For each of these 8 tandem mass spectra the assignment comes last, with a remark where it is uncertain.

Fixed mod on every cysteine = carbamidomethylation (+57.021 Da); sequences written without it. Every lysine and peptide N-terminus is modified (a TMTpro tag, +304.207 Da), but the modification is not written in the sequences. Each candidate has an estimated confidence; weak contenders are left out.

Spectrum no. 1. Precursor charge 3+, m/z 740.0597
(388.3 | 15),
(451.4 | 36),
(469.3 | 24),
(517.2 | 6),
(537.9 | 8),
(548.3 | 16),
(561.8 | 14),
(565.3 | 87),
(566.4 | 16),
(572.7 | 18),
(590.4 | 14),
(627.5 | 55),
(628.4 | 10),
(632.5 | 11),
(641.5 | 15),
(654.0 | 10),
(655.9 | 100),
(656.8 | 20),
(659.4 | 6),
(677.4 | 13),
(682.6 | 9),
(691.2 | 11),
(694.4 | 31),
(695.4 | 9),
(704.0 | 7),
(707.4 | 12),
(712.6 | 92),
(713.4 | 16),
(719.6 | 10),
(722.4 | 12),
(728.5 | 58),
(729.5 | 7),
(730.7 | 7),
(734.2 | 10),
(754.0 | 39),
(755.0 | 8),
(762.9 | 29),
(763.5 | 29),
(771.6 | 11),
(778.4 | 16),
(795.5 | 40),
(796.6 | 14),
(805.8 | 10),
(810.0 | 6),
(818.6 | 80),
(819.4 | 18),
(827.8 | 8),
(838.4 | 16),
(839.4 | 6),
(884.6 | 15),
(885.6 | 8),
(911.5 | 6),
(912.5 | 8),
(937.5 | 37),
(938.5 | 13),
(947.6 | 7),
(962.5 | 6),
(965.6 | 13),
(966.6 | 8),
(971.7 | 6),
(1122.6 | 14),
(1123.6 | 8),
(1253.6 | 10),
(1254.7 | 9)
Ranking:
1. EEQFVGQMGLTENK, probability 99%
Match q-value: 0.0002
From protein: PDZ domain-containing protein 8 (PDZD8, Q8NEN9)
Stretches of unproven order: E1-F4, G6-Q7
Annotated peaks: 451.4: y(1) | 565.3: y(2) | 694.4: y(3) | 795.5: y(4) | 965.6: y(6) | 641.5: y(9)++ | 691.2: y(10)++ | 838.4: b(4) | 937.5: b(5) | 1122.6: b(7) | 561.8: b(7)++ | 1253.6: b(8) | 627.5: b(8)++ | 655.9: b(9)++ | 712.6: b(10)++ | 762.9: b(11)++ | 884.6: b(13)++ | 548.3: y(2)-NH3 | 677.4: y(3)-NH3 | 778.4: y(4)-NH3 | 947.6: y(6)-H2O | 632.5: y(9)-H2O++ | 754.0: b(11)-H2O++ | 818.6: b(12)-H2O++ | 734.2: precursor-H2O+++ | 566.4: y(2) 13C | 695.4: y(3) 13C | 796.6: y(4) 13C | 839.4: b(4) 13C | 938.5: b(5) 13C | 966.6: y(6) 13C | 1123.6: b(7) 13C | 1254.7: b(8) 13C

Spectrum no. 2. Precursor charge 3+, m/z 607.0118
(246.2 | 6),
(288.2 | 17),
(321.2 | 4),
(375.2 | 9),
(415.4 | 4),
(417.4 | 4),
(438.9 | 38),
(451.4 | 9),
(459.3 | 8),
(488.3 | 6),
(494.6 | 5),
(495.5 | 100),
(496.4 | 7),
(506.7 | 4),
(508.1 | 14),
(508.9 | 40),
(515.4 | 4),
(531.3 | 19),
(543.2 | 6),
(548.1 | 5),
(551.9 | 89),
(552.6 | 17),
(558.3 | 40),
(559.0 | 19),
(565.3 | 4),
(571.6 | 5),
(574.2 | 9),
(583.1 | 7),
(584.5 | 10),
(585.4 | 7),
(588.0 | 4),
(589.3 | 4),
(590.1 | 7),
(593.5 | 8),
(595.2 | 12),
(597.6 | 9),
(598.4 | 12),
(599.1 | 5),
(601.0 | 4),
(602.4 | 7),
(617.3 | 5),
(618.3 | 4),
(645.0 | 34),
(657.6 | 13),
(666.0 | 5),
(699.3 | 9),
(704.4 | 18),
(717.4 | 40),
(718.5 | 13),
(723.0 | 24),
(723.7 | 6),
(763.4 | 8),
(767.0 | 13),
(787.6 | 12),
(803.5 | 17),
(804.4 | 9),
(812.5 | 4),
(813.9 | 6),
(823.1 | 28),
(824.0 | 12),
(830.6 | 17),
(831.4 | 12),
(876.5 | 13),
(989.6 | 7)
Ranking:
1. QELELVVSELEAR, probability 90%
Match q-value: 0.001
From protein: Myosin-14 (MYH14, Q7Z406)
Stretches of unproven order: Q1-V6
Annotated peaks: 246.2: y(2) | 375.2: y(3) | 488.3: y(4) | 617.3: y(5) | 704.4: y(6) | 803.5: y(7) | 558.3: b(7)++ | 723.0: b(10)++ | 787.6: b(11)++ | 823.1: b(12)++

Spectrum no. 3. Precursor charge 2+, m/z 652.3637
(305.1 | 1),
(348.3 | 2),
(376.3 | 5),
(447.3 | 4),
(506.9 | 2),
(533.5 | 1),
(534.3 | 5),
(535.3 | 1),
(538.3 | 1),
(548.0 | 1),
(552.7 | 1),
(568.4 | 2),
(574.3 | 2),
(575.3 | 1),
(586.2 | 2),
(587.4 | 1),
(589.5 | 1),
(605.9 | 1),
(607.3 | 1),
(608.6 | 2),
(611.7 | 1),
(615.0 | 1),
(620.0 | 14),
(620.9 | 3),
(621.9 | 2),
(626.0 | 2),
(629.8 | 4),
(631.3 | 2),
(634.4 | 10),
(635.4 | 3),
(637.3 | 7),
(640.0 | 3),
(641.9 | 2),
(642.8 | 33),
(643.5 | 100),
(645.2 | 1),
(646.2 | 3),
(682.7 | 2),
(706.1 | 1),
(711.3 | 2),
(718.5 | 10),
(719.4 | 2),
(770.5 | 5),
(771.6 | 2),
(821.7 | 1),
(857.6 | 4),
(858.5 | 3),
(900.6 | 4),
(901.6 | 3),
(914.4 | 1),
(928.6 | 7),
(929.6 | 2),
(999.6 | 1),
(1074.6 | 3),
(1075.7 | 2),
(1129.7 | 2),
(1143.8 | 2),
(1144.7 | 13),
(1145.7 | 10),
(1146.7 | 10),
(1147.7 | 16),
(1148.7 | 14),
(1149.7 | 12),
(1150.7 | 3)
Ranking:
1. AASPSPQSVR, probability 99%
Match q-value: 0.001
From protein: Serine/arginine repetitive matrix protein 1 (SRRM1, Q8IYB3)
Stretches of unproven order: P4-S5, P6-R10
Annotated peaks: 586.2: y(5) | 770.5: y(7) | 857.6: y(8) | 928.6: y(9) | 376.3: b(1) | 447.3: b(2) | 534.3: b(3) | 718.5: b(5) | 643.5: precursor-H2O++ | 535.3: b(3) 13C | 719.4: b(5) 13C | 771.6: y(7) 13C | 858.5: y(8) 13C | 929.6: y(9) 13C

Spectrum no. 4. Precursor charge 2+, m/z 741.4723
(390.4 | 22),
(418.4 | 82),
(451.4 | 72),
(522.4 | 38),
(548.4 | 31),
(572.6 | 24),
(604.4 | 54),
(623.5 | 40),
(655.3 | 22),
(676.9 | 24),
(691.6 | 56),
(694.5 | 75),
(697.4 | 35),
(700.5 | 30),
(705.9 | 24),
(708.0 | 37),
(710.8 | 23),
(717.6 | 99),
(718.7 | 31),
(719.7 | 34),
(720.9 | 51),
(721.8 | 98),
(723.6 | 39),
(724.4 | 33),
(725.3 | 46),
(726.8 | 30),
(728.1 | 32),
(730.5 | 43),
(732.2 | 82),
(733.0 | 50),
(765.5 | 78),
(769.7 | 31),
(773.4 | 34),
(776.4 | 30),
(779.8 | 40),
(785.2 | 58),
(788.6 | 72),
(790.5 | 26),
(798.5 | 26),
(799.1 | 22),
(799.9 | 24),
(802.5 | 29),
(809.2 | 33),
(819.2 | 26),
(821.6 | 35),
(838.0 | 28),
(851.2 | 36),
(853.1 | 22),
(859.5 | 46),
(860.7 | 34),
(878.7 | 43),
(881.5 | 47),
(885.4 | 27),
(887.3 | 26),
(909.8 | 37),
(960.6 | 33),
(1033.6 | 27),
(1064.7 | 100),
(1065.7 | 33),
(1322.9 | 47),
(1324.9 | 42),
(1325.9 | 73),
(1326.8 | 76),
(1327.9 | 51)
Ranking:
1. LWIAATAK, probability 99%
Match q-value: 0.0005
From protein: Activating signal cointegrator 1 (TRIP4, Q15650)
Stretches of unproven order: none
Annotated peaks: 451.4: y(1) | 522.4: y(2) | 623.5: y(3) | 694.5: y(4) | 765.5: y(5) | 878.7: y(6) | 1064.7: y(7) | 418.4: b(1) | 604.4: b(2) | 717.6: b(3) | 788.6: b(4) | 859.5: b(5) | 960.6: b(6) | 700.5: b(3)-NH3 | 390.4: a(1) | 732.2: precursor-H2O++ | 718.7: b(3) 13C | 1065.7: y(7) 13C

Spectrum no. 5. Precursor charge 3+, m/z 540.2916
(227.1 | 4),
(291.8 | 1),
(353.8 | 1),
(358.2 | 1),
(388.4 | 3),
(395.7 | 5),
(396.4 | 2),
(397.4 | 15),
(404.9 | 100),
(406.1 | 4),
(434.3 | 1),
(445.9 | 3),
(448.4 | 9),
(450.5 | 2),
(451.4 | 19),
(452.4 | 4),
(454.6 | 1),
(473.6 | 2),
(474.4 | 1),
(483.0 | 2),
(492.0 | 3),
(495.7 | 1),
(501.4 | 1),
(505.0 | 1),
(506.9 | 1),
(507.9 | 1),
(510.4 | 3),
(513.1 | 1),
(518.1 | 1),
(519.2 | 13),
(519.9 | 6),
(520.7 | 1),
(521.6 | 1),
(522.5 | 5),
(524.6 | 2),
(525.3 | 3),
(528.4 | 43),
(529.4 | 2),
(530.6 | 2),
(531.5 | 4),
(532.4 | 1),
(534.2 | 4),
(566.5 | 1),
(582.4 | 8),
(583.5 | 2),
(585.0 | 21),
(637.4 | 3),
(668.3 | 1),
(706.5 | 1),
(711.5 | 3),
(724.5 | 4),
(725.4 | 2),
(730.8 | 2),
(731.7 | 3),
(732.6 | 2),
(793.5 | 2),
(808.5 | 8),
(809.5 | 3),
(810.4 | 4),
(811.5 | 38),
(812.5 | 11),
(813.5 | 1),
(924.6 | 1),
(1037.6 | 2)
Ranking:
1. SSSASSPEMK, probability 99%
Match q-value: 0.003
From protein: Serine/arginine repetitive matrix protein 2 (SRRM2, Q9UQ35)
Stretches of unproven order: S1-A4
Annotated peaks: 451.4: y(1) | 582.4: y(2) | 711.5: y(3) | 808.5: y(4) | 404.9: y(4)++ | 448.4: y(5)++ | 492.0: y(6)++ | 637.4: b(4) | 724.5: b(5) | 811.5: b(6) | 519.2: b(8)++ | 585.0: b(9)++ | 793.5: b(6)-H2O | 397.4: b(6)-H2O++ | 445.9: b(7)-H2O++ | 510.4: b(8)-H2O++ | 452.4: y(1) 13C | 583.5: y(2) 13C | 725.4: b(5) 13C | 809.5: y(4) 13C | 812.5: b(6) 13C

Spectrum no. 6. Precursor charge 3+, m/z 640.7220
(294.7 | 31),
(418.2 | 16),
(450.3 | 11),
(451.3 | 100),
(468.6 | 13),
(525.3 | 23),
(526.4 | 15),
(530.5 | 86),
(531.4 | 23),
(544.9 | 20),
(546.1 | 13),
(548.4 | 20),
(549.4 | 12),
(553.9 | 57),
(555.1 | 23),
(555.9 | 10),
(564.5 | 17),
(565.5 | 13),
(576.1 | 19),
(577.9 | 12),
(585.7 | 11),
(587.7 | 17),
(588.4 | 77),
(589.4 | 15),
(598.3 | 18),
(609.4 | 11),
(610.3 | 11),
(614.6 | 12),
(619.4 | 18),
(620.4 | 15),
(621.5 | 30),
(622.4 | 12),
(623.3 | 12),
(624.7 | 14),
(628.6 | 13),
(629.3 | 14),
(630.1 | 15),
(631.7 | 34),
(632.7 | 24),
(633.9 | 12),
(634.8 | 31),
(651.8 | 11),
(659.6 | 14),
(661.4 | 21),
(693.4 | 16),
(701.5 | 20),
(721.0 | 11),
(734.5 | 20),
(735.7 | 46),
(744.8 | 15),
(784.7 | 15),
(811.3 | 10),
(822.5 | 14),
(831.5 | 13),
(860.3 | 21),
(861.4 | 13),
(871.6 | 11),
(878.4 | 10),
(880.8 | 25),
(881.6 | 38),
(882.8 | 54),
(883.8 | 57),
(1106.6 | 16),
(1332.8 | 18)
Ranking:
1. LFQENLGLLHK, probability 99%
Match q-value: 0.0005
From protein: Pleckstrin homology domain-containing family M member 2 (PLEKHM2, Q8IWE5)
Stretches of unproven order: F2-Q3, N5-L6
Annotated peaks: 451.3: y(1) | 588.4: y(2) | 294.7: y(2)++ | 701.5: y(3) | 871.6: y(5) | 614.6: y(8)++ | 418.2: b(1) | 693.4: b(3) | 822.5: b(4) | 525.3: b(6)++ | 1106.6: b(7) | 553.9: b(7)++ | 610.3: b(8)++ | 1332.8: b(9) | 735.7: b(10)++ | 544.9: b(7)-H2O++ | 634.8: precursor-H2O+++ | 589.4: y(2) 13C

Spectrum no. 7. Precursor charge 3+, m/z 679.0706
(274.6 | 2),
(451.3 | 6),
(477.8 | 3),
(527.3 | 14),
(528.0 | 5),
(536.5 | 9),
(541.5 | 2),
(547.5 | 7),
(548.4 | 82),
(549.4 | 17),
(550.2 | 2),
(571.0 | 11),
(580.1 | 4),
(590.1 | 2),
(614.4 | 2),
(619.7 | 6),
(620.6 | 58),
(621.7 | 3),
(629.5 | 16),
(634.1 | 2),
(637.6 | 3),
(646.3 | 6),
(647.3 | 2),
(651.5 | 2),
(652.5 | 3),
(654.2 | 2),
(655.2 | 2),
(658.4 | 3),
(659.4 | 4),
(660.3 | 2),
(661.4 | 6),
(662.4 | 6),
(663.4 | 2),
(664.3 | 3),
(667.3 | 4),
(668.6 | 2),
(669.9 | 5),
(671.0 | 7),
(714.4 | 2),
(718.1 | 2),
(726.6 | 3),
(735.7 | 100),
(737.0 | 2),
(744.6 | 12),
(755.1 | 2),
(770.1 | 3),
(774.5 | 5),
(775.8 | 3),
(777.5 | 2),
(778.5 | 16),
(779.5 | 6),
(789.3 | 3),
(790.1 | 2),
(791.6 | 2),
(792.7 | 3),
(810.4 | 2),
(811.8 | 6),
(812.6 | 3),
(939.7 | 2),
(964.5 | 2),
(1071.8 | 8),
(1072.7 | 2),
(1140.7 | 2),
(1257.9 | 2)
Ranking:
1. IVEQPTVSVTEPK, probability 99%
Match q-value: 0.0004
From protein: DNA polymerase delta subunit 3 (POLD3, Q15054)
Stretches of unproven order: I1-Q4, P5-V7, T10-E11
Annotated peaks: 451.3: y(1) | 548.4: y(2) | 778.5: y(4) | 964.5: y(6) | 774.5: b(4) | 1071.8: b(7) | 536.5: b(7)++ | 580.1: b(8)++ | 629.5: b(9)++ | 744.6: b(11)++ | 477.8: b(6)-H2O++ | 527.3: b(7)-H2O++ | 571.0: b(8)-H2O++ | 620.6: b(9)-H2O++ | 735.7: b(11)-H2O++ | 549.4: y(2) 13C | 779.5: y(4) 13C | 1072.7: b(7) 13C

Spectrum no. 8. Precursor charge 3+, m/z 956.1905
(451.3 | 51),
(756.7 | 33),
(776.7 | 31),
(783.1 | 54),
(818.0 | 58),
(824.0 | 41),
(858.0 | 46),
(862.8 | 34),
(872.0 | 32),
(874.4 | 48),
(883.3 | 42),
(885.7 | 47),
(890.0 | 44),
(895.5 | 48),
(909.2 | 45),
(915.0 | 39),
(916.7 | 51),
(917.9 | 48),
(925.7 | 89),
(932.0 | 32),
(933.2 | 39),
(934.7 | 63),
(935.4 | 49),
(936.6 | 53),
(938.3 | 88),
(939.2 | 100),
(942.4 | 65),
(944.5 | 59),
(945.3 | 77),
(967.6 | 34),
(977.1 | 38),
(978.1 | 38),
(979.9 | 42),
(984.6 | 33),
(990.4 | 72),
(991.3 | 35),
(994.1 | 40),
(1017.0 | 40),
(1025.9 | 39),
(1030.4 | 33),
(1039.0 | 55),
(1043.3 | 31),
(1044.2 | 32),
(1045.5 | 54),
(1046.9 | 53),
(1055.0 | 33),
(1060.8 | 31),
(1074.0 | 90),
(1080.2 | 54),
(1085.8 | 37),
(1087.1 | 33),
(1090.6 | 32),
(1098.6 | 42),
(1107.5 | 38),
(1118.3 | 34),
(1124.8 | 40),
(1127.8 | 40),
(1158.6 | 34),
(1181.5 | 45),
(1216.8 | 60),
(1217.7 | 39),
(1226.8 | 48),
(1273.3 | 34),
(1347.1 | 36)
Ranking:
1. VNTFSALANIDLALEQGDALALFR, probability 60%
Annotated peaks: 990.4: y(9) | 818.0: b(13)++ | 874.4: b(14)++ | 939.2: b(15)++ | 1181.5: b(20)++ | 1216.8: b(21)++ | 1273.3: b(22)++ | 1347.1: b(23)++ | 1124.8: y(21)++ or b(19)++ | 991.3: y(9) 13C

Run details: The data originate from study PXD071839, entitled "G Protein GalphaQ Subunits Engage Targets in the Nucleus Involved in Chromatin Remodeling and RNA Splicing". Source organism: Homo sapiens. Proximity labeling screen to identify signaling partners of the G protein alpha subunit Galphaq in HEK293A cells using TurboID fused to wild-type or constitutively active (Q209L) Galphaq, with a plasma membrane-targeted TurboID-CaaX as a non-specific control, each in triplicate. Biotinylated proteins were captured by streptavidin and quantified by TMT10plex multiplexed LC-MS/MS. The sample: strain: HEK293A; material: cells; extract: streptavidin pulldown of biotinylated proteins; multiplexed conditions: Galphaq(Q209L)-TurboID, Galphaq(wild type)-TurboID, TurboID-CaaX control. Protein cleavage by trypsin. Acquisition details: instrument Orbitrap Fusion, fragmentation CID. Expect fragment mass errors of up to 0.5 m/z.